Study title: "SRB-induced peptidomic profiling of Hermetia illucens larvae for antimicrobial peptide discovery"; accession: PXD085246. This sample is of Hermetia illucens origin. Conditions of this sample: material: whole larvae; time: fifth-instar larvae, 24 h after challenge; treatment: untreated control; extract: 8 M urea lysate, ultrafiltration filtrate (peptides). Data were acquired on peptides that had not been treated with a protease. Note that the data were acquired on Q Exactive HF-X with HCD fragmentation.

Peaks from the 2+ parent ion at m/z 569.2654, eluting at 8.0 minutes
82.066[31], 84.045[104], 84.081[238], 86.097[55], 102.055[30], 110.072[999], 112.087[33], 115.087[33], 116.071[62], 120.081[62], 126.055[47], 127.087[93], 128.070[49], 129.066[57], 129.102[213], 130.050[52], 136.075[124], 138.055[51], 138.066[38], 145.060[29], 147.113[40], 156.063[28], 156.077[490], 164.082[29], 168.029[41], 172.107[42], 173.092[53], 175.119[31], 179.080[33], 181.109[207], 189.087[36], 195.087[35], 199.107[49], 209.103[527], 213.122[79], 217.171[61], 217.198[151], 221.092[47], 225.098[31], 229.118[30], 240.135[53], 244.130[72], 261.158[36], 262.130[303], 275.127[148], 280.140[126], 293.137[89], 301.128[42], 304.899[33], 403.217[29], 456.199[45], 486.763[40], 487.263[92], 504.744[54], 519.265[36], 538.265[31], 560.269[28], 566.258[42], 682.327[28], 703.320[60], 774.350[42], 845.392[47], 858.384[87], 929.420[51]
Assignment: HAAPAAYYHH
Conf.: 99%
Mass error: +0.9 ppm; Explained intensity: 59%; Backbone bonds with an ion: 6 of 9; Protein's organism: Hermetia illucens; Observed mass: 1136.516 Da; Residues whose order the peaks leave open: H1-A2, P4-A6
Fragment annotation:
imm(H): 110.07
b(2): 209.10
y(1): 156.08
b(3)-H2O: 262.13
a(2): 181.11
y(2)-H2O: 275.13
b(3): 280.14
imm(Y): 136.08
y(2): 293.14
y(7): 858.38
internal-PAAYYH: 703.32
internal-AAP: 240.14
y(8): 929.42
b(8): 845.39
y(3): 456.20
internal-YH: 301.13
internal-PAAYY: 566.26
y(1)-H2O: 138.07
b(6): 519.27
b(7): 682.33
prec-H2O++: 560.27